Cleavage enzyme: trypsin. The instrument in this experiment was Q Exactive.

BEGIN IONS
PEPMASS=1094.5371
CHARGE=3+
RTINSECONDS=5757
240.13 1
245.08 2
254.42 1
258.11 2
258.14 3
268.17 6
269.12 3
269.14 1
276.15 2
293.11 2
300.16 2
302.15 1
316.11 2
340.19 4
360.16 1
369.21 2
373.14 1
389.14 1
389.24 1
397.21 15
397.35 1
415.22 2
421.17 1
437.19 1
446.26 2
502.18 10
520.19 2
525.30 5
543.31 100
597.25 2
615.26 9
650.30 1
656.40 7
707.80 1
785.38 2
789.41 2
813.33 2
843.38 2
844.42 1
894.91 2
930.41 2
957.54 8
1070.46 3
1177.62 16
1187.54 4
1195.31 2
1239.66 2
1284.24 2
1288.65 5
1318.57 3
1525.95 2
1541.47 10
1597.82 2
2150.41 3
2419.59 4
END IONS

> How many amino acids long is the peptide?
31 residues in total.

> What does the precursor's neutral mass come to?
By the relation M = (m/z − 1.00728) × 3, M is 3280.589 Da.

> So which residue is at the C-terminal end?
K, lysine.

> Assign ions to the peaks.
b2+: 245.08
internal-EAG: 258.11
y2-H2O+: 258.14
internal-GPL: 268.17
y2+: 276.15
internal-EY: 293.11
internal-GEI: 300.16
internal-AVM: 302.15
b3+: 316.11
internal-PLE: 340.19
b4+: 373.14
y3+: 389.24
internal-GPLE: 397.21
y4+: 446.26
b5+: 502.18
y5-H2O+: 525.30
y5+: 543.31
b6-H2O+: 597.25
b6+: 615.26
y6+: 656.40
b8+: 843.38
b9+: 930.41
y9+: 957.54
b11-H2O+: 1070.46
y11+: 1177.62
b12+: 1187.54
y12-NH3+: 1288.65
b13+: 1318.57

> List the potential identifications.
DEAGEILDSSAVMGPLEYVQGYGMLIPGLEK (confidence 99%)

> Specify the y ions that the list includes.
y2, y3, y4, y5, y6, y9 and y11.

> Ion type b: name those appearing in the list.
b2, b3, b4, b5, b6, b8, b9, b12 and b13.